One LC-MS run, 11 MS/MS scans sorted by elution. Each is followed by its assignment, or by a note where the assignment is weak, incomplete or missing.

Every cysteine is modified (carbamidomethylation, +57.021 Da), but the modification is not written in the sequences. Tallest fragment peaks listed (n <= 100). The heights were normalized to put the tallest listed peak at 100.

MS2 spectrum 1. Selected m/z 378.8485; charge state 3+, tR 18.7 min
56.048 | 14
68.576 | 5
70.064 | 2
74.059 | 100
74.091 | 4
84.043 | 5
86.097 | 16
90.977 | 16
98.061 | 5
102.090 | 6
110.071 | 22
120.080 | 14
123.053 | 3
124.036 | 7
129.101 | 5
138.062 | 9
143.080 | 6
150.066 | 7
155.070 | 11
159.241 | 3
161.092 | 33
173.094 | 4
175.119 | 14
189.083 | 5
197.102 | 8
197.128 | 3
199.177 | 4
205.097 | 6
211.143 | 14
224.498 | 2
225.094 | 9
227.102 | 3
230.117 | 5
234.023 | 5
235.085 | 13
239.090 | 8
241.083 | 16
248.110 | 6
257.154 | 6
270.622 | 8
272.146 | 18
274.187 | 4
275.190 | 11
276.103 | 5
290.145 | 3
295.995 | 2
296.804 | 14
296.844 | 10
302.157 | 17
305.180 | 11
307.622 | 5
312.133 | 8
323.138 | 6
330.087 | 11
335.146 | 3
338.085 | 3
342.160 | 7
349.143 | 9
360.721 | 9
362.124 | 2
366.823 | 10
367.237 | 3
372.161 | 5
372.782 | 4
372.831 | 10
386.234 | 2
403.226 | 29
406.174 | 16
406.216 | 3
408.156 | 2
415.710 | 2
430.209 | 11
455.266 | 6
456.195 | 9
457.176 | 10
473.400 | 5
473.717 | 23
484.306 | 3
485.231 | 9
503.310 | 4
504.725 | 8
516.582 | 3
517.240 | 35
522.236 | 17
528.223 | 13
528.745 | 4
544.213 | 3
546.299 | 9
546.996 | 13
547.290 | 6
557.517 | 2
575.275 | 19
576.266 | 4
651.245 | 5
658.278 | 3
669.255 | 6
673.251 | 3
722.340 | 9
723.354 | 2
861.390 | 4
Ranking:
* TSSHFGDEVR - high
Peak assignments: a1 74.059, imm(E-H2O) 84.043, imm(H) 110.071, imm(F) 120.080, a2 161.092, y1 175.119, y2 274.187, y3 403.226, y7++ 430.209, y8++ 473.717, y9++ 517.240, y5 575.275, y6 722.340

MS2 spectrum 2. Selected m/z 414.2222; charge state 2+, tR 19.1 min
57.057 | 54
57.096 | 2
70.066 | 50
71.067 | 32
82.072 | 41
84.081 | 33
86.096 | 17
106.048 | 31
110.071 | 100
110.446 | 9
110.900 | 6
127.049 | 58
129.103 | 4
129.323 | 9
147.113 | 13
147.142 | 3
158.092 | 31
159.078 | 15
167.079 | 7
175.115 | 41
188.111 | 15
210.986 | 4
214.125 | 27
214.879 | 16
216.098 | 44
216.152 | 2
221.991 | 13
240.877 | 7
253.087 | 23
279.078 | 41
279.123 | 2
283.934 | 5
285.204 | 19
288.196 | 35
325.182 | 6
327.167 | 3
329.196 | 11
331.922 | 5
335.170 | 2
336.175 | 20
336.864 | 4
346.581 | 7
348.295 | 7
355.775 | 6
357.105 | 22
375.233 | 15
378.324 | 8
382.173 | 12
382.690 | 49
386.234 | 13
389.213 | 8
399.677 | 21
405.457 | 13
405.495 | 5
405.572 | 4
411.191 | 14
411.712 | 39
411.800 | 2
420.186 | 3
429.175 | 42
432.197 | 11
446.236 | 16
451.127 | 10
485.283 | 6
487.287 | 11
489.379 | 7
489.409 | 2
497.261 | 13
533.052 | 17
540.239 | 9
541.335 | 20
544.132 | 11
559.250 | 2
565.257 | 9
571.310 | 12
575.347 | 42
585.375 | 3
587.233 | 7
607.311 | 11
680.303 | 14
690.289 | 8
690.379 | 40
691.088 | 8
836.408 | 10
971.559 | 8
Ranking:
* HDLSSLR - moderate
Peak assignments: imm(L/I) 86.096, imm(H) 110.071, y1-NH3 158.092, b6++ 327.167, y3 375.233, b5 540.239, y5 575.347, y6 690.379

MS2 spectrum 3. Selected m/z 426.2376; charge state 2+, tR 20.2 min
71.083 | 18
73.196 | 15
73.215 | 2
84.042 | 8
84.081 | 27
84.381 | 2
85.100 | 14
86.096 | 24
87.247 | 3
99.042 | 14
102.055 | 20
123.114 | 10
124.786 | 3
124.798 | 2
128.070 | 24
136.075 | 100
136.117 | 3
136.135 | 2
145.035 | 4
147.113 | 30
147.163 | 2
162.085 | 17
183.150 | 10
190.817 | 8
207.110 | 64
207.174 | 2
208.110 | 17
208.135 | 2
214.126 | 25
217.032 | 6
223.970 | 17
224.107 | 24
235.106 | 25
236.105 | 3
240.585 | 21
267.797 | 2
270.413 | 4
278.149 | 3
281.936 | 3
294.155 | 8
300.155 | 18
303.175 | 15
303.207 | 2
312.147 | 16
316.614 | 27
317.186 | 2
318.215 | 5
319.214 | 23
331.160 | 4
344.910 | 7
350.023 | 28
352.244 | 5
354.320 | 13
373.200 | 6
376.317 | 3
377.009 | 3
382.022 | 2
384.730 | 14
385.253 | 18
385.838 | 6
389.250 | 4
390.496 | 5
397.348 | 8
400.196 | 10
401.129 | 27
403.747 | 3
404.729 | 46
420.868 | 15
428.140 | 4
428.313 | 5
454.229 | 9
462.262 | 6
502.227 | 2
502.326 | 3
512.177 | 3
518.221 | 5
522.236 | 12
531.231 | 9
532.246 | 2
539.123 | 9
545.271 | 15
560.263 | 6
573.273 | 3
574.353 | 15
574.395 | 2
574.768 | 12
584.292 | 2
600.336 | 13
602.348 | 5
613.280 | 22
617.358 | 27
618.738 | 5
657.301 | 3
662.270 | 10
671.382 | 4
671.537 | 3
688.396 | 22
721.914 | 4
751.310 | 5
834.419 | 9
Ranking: unassigned

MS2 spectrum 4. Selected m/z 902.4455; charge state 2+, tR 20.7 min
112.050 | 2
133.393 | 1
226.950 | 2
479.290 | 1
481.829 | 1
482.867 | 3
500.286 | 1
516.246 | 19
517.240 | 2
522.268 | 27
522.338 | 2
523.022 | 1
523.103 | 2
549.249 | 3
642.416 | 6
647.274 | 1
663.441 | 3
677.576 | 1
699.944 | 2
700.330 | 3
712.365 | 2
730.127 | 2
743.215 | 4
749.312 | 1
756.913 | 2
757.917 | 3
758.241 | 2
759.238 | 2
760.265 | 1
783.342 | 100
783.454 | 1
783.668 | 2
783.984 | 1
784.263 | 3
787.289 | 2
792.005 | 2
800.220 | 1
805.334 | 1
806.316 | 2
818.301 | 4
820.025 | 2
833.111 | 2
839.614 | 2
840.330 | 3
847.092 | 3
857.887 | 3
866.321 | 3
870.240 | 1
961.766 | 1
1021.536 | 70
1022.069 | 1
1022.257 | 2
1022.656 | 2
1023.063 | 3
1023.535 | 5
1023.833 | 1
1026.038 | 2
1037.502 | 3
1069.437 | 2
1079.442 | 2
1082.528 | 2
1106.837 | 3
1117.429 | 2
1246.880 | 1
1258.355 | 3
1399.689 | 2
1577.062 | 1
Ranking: no peptide assigned

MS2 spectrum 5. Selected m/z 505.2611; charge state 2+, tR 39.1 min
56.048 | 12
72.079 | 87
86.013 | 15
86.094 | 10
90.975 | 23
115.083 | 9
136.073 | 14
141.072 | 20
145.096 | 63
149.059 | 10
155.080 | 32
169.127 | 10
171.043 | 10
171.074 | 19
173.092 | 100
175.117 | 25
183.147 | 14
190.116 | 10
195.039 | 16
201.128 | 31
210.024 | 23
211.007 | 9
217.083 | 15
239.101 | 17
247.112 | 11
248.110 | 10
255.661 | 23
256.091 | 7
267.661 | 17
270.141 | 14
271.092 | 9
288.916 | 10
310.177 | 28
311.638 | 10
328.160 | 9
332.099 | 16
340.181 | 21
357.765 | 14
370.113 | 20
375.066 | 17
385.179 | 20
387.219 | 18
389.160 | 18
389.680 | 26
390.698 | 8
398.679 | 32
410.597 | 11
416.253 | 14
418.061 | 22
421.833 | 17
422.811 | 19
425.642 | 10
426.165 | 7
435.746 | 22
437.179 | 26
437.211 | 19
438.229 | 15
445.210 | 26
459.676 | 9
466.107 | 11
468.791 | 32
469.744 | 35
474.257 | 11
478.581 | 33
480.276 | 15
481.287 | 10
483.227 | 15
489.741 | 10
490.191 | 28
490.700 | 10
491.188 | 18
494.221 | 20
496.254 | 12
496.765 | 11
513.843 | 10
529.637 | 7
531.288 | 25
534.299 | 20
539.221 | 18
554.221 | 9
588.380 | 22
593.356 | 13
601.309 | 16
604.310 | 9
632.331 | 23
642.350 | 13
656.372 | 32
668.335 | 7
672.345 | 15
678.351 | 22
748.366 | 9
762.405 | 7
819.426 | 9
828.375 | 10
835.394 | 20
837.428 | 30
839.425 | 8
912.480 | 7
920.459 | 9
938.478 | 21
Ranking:
* ATDEIGIYK - low
Peak assignments: imm(L/I) 86.094, imm(Y) 136.073, a2 145.096, b2-H2O 155.080, b2 173.092, y2 310.177, y8++ 469.744, y4 480.276, prec-H2O++ 496.254, y5 593.356, y7-H2O 819.426, y7 837.428, y8-H2O 920.459, y8 938.478

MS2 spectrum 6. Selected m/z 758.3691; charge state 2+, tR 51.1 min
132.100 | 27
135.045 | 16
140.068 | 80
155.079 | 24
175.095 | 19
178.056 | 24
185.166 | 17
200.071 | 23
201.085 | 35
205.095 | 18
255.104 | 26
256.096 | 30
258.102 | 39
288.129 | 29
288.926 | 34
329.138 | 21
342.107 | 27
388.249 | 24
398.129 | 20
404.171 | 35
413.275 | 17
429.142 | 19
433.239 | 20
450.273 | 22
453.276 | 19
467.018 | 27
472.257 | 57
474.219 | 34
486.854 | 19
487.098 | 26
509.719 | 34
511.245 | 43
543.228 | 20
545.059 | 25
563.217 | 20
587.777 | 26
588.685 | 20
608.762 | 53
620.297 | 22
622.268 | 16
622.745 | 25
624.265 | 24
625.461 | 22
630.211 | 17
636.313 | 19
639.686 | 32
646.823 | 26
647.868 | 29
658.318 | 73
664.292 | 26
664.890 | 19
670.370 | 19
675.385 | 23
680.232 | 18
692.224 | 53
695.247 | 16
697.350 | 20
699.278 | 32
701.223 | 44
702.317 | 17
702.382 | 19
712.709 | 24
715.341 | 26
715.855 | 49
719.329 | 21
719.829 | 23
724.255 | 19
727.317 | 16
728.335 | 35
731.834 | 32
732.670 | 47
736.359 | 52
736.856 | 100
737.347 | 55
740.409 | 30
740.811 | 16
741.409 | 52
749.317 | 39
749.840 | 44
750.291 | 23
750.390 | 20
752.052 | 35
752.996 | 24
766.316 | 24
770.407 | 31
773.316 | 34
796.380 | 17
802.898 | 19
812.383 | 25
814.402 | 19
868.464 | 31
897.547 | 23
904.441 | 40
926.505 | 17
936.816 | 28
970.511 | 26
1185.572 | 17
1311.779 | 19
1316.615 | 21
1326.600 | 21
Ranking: not identified

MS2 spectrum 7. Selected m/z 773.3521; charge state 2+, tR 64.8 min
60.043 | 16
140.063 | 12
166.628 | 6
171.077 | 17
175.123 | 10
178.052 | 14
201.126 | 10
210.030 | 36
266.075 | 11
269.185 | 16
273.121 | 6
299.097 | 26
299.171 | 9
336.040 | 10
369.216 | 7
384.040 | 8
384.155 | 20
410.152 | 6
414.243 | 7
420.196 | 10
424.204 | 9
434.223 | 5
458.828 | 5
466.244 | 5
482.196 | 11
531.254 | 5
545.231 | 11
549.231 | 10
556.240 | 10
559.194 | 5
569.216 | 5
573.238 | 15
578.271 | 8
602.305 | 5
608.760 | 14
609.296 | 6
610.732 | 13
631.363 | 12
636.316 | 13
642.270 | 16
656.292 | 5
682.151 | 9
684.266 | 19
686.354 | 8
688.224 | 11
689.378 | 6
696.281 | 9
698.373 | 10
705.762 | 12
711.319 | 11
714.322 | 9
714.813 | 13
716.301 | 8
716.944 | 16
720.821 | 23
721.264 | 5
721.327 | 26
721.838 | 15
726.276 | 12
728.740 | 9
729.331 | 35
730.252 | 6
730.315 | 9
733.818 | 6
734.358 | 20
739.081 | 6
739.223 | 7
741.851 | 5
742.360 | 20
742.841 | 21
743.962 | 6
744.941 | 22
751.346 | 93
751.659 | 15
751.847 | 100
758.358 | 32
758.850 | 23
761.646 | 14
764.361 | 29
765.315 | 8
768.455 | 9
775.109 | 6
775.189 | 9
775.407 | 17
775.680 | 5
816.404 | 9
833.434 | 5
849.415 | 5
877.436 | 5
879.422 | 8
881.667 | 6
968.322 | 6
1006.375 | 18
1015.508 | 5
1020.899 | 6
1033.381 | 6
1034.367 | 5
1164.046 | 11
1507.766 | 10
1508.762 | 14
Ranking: no reliable match

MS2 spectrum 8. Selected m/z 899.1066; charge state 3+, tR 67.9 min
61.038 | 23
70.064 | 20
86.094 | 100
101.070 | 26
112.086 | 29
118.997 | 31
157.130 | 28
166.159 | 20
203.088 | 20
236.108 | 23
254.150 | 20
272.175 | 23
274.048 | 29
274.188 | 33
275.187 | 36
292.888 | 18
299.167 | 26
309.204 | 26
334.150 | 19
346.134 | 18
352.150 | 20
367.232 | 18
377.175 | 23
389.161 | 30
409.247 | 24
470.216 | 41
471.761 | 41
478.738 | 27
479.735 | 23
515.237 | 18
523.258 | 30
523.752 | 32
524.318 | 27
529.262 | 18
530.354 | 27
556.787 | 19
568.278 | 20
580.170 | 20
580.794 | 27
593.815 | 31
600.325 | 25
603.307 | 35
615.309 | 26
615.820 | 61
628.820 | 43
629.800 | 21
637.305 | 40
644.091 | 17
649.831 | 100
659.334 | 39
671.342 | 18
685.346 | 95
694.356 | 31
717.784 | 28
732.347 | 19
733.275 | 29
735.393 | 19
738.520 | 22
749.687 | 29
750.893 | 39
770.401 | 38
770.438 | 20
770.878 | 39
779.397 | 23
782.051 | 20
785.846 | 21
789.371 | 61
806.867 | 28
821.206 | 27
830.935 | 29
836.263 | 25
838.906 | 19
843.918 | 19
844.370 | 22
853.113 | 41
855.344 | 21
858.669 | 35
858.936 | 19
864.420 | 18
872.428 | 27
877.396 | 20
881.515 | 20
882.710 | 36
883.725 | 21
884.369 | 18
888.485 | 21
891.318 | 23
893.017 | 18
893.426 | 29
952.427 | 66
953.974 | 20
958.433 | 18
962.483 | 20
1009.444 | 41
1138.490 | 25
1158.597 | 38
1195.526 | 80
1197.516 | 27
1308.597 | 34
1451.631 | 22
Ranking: none found

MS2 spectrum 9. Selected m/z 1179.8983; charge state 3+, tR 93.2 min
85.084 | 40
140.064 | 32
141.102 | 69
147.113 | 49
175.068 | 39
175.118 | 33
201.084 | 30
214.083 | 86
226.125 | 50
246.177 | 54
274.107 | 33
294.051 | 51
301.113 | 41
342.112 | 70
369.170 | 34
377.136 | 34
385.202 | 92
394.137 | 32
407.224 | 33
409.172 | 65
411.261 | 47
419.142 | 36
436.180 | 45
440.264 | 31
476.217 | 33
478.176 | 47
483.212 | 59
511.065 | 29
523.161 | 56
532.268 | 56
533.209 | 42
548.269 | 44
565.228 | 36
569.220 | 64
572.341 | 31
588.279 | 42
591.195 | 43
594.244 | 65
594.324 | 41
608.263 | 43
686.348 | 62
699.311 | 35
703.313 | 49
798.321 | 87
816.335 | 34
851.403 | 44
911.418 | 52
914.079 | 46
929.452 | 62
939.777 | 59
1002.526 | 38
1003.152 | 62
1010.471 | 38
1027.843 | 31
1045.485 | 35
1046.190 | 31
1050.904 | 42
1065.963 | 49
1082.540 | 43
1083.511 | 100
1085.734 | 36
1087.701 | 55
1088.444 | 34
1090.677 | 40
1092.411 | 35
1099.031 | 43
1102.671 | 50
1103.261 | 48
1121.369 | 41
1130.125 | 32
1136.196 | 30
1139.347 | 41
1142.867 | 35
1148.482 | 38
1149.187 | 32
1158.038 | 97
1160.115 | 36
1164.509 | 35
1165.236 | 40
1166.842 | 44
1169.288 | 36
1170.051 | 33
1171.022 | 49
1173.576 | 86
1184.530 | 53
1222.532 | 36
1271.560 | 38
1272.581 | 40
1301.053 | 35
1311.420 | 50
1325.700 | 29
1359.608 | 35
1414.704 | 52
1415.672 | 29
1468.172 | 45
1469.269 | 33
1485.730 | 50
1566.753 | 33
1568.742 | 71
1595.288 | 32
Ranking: no reliable match

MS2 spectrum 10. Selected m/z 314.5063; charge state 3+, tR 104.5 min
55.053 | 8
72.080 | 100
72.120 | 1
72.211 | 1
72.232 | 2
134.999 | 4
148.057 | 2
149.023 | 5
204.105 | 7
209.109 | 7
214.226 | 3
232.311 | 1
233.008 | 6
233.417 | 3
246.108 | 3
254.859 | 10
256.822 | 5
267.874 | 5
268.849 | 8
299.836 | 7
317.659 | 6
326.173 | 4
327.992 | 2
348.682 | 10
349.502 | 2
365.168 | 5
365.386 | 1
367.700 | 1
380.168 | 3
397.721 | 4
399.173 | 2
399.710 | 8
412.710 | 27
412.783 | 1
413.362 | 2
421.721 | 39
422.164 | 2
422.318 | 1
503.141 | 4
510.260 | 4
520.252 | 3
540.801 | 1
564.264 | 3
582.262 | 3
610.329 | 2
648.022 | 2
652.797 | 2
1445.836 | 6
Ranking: unassigned

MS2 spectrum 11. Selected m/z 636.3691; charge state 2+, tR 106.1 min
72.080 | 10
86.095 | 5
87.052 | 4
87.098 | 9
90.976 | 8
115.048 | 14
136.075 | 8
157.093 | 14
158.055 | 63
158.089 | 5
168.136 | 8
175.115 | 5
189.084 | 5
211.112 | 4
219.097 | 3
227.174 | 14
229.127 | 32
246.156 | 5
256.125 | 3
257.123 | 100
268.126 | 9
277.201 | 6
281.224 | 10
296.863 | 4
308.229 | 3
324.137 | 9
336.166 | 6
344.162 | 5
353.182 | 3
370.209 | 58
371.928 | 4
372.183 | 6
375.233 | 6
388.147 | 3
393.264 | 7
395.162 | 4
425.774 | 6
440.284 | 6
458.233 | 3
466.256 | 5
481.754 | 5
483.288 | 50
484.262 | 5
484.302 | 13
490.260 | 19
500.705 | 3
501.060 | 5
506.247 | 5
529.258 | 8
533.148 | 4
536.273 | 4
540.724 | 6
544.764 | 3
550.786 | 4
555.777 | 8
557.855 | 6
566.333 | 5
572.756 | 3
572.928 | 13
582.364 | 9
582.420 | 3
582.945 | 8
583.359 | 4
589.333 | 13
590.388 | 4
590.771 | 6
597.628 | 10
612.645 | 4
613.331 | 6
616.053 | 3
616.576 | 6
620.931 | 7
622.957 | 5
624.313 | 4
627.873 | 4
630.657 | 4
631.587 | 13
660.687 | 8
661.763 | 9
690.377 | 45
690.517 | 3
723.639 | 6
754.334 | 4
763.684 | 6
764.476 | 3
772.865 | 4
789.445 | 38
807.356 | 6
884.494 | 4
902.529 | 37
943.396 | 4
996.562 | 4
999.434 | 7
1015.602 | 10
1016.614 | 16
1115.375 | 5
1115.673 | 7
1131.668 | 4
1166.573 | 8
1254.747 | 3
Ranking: unknown

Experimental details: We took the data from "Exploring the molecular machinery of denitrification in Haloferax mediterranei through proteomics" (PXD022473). Sample organism: Haloferax mediterranei ATCC 33500. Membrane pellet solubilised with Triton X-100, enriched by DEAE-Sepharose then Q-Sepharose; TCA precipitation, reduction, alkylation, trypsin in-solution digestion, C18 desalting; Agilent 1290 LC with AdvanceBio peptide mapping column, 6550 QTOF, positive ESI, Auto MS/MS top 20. Sample conditions: strain: R-4 (ATCC 33500); material: membrane fraction (detergent micelles); genotype: wild type; treatment: anaerobic with 50 mM nitrate (denitrifying); time: 6 days anaerobic incubation; medium: 20% salt water with 0.5% yeast extract; extract: Triton X-100 solubilised membrane proteins; method: reversed-phase peptide LC, positive ESI QTOF, Auto MS/MS. Digest: trypsin. Fragmentation type: CID.